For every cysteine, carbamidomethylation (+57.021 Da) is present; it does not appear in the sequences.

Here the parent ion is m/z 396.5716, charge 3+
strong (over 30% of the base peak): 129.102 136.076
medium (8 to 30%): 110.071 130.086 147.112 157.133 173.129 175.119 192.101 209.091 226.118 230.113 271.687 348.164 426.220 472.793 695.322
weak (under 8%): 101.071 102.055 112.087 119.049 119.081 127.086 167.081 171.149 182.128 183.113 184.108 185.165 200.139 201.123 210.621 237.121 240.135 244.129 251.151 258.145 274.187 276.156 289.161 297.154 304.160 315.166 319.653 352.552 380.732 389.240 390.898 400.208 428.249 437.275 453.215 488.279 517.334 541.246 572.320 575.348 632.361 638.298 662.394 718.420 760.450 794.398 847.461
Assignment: DKAIKDKIEK
Conf.: low, 50%
Runners-up: DKALKDKIEK [low, 50%]
Mass alone cannot separate the I and L versions.
Neutral mass: 1186.693 Da
What each peak is for the first candidate: 102.06 -> Imm-E | 129.10 -> y1-H2O | 130.09 -> y1-NH3 | 147.11 -> y1 | 226.12 -> b2-H2O | 244.13 -> b2 | 258.15 -> y2-H2O | 276.16 -> y2 | 297.15 -> b3-H2O | 315.17 -> b3 | 380.73 -> y6++ | 389.24 -> y3 | 390.90 -> parent-NH3+++ | 428.25 -> b4 | 437.28 -> y7++ | 472.79 -> y8++ | 517.33 -> y4 | 632.36 -> y5 | 760.45 -> y6

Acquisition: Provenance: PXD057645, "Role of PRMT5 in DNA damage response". The sample originates from Homo sapiens. Sample conditions: treatment: untreated. The sample was digested using trypsin. Run on Orbitrap Exploris 240, fragmented with HCD.